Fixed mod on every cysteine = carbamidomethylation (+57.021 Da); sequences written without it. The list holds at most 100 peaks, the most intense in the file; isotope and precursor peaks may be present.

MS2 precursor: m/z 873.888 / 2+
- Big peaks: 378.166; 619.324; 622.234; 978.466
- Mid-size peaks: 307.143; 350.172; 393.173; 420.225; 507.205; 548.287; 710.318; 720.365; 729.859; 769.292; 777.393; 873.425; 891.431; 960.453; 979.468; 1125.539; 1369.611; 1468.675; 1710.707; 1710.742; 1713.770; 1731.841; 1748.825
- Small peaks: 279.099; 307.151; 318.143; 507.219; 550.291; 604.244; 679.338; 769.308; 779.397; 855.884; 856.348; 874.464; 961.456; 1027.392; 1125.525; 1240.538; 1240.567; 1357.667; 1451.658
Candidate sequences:
1) [Formyl]-SYVEDFSNGTAGALCK (good, 85%)
Modifications: formylation on the N-terminus | Theoretical neutral mass: 1745.7567 Da | Bond coverage: 12 of 15 | Protein match: Capsid and scaffold protein (A0A6M4B771) | Location: 356-371 | Stretches of unproven order: S1-Y2, G12-A13, C15-K16
Labelled peaks: 307.143 y2, 420.225 y3, 548.287 y5, 619.324 y6, 720.365 y7, 777.393 y8, 891.431 y9, 978.466 y10, 1125.539 y11, 1240.567 y12, 1369.611 y13, 1468.675 y14, 279.099 b2, 378.166 b3, 507.205 b4, 622.234 b5, 769.308 b6, 856.348 b7, 1027.392 b9, 960.453 y10-H2O, 1451.658 y14-NH3, 350.172 a3, 961.456 y10-H2O isotope, 979.468 y10 isotope

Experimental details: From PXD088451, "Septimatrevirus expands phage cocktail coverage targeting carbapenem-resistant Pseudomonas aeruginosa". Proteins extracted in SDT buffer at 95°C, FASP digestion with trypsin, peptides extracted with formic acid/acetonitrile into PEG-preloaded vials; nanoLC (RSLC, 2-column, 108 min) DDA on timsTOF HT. The proteins were cleaved with trypsin. Measurements were performed with timsTOF HT as the instrument.